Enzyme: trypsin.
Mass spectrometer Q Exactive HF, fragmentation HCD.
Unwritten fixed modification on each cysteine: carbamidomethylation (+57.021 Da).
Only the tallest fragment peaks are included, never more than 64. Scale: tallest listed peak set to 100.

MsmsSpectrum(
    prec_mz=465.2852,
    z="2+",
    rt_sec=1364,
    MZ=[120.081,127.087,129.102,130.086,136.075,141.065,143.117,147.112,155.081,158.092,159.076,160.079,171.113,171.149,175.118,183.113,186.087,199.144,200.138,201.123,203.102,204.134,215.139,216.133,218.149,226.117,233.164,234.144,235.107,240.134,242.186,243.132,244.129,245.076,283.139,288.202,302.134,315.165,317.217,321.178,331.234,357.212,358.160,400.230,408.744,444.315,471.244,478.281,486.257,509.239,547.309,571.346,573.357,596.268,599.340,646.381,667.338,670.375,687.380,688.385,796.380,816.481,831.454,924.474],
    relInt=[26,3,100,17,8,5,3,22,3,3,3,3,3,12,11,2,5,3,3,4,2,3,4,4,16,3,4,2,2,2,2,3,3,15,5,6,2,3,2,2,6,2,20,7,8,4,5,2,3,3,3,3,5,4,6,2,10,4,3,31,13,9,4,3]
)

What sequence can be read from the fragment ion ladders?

The precursor ion at m/z 465.2852 carries charge 2+, so its neutral mass is 928.556 Da.

Here is the y series, read from the C-terminus and starting from water plus a proton (19.018):
y1 147.112: +128.094 = K
y2 218.149: +71.037 = A
y3 331.234: +113.085 = L/I
y4 444.315: +113.081 = L/I
y5 573.357: +129.042 = E
y6 688.385: +115.028 = D
y7 816.481: +128.096 = K
Gap from the last y ion to MH+: 113.08 = L/I

b series, N-terminal end first, starting from the mass of a proton (1.007):
b2 242.186: +241.179 = a gap (could be K + L/I, in either order)
b3 357.212: +115.026 = D
b4 486.257: +129.045 = E
b5 599.340: +113.083 = L/I
From the last b ion up to MH+ less water: 312.21 = perhaps R + R

The sequence assigned to this spectrum is LKDELIAK, and its computed mass is 928.559 Da. The ladders do not distinguish L from I.

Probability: 99%
Peak annotations: 129.102 -> y(1)-H2O, 688.385 -> y(6), 147.112 -> y(1), 358.160 -> int DEL, 130.086 -> y(1)-NH3, 218.149 -> y(2), 816.481 -> y(7), 408.744 -> y(7)(2+), 400.230 -> y(7)-NH3(2+), 331.234 -> y(3), 599.340 -> b(5), 573.357 -> y(5), 471.244 -> int DELI, 201.123 -> y(2)-NH3, 444.315 -> y(4), 670.375 -> y(6)-H2O, 200.138 -> y(2)-H2O, 486.257 -> b(4), 571.346 -> a(5), 242.186 -> b(2), 357.212 -> b(3)